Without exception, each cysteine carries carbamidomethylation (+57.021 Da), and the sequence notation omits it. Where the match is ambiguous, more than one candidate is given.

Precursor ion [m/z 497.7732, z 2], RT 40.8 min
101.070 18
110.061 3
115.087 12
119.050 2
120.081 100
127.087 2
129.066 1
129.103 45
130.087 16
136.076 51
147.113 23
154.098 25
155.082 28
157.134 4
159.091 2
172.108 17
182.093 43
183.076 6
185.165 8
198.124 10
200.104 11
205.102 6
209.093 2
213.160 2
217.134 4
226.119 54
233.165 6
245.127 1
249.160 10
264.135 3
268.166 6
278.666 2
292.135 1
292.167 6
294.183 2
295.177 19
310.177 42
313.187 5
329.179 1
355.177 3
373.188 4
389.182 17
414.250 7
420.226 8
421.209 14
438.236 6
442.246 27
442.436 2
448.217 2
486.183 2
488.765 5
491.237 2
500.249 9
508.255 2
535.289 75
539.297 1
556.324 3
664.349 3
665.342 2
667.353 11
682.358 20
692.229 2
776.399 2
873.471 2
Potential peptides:
  QAIFPQYK | 99%
Theoretical neutral mass: 993.5284 Da
Precursor error: +3.5 ppm
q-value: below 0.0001
Protein match: Aldehyde-alcohol dehydrogenase (adhE, A0A0B7H3C5)
Protein positions: 757-764
Stretches of unproven order: Q1-A2
Fragment matches:
101.070 18 a1+
110.061 3 n/a
115.087 12 n/a
119.050 2 n/a
120.081 100 imm. F
127.087 2 n/a
129.066 1 n/a
129.103 45 y1-H2O+
130.087 16 y1-NH3+
136.076 51 imm. Y
147.113 23 y1+
154.098 25 n/a
155.082 28 n/a
157.134 4 n/a
159.091 2 n/a
172.108 17 a2+
182.093 43 b2-H2O+
183.076 6 b2-NH3+
185.165 8 n/a
198.124 10 internal PQ-CO
200.104 11 b2+
205.102 6 n/a
209.093 2 n/a
213.160 2 n/a
217.134 4 internal FP-CO
226.119 54 internal PQ
233.165 6 n/a
245.127 1 internal FP
249.160 10 n/a
264.135 3 n/a
268.166 6 n/a
278.666 2 n/a
292.135 1 n/a
292.167 6 y2-H2O+
294.183 2 n/a
295.177 19 b3-H2O+
310.177 42 y2+
313.187 5 b3+
329.179 1 n/a
355.177 3 n/a
373.188 4 internal FPQ
389.182 17 internal PQY
414.250 7 n/a
420.226 8 y3-H2O+
421.209 14 y3-NH3+
438.236 6 y3+
442.246 27 b4-H2O+
442.436 2 n/a
448.217 2 n/a
486.183 2 n/a
488.765 5 p-H2O++
491.237 2 n/a
500.249 9 n/a
508.255 2 n/a
535.289 75 y4+
539.297 1 b5-H2O+
556.324 3 n/a
664.349 3 n/a
665.342 2 n/a
667.353 11 b6-H2O+
682.358 20 y5+
692.229 2 n/a
776.399 2 n/a
873.471 2 n/a

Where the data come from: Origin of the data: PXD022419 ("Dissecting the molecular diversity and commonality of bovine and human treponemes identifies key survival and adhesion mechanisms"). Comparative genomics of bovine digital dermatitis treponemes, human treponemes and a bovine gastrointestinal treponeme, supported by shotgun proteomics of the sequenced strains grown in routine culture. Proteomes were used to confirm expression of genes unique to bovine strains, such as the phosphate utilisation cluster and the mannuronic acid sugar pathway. Recorded for this sample: material: cell pellet. The sample was digested using trypsin. The experiment used Q Exactive as its mass spectrometer.